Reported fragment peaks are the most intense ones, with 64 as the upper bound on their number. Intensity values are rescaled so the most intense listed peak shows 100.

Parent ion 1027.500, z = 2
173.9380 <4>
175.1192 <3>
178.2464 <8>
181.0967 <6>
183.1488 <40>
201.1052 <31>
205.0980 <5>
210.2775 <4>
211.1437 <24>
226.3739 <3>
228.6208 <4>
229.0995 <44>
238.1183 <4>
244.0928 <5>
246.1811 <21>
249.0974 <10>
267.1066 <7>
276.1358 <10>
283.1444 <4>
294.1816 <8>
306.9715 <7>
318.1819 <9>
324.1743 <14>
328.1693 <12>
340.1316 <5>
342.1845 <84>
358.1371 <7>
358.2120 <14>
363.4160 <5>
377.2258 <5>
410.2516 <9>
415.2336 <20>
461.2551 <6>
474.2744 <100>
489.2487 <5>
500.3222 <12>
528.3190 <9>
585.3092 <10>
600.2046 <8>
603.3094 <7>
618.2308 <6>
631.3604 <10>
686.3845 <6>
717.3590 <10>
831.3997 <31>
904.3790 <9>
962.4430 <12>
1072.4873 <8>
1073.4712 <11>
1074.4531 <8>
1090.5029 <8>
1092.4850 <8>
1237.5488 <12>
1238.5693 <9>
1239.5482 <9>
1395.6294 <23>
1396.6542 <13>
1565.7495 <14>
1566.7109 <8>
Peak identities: int PI-CO = 183.1488, a2+ = 201.1052, int FG = 205.0980, int PI = 211.1437, b2+ = 229.0995, int NE = 244.0928, y2+ = 246.1811, int FQ = 276.1358, int IFG = 318.1819, b3-H2O+ = 324.1743, int PMV = 328.1693, b3+ = 342.1845, int NNE = 358.1371, int PIF = 358.2120, y3+ = 377.2258, int PIFG = 415.2336, a4+ = 461.2551, y4+ = 474.2744, b4+ = 489.2487, int PIFGL = 528.3190, y5-H2O+ = 585.3092, y5+ = 603.3094, y6+ = 717.3590, y7+ = 831.3997, y8+ = 962.4430, y9-H2O+ = 1072.4873, y9-NH3+ = 1073.4712, y9+ = 1090.5029, y10+ = 1237.5488, y12+ = 1395.6294, y14+ = 1565.7495
Match: MPIFGLGTFQMNNEPMVK - 99%
Mods: none; Calculated monoisotopic mass: 2052.9835 Da; Share of listed intensity explained: 75%; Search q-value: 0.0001; Protein match: NADP-dependent oxidoreductase domain-containing protein (g.36223, A0A1B6FRX0); Position in protein: 20-37; Precursor neutral mass: 2052.985 Da; Order not fixed by the main ion series: M1-P2, G5-L6, G7-T8, V17-K18

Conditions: Recorded for this sample: organism: Cuerna striata; material: spermatostyles (pooled from several males); extract: SDS-PAGE gel slice, in-gel tryptic digest; fraction: gel slice 3. Proteolytic enzyme: trypsin. The mass spectrometer used for acquisition was Orbitrap Fusion Lumos.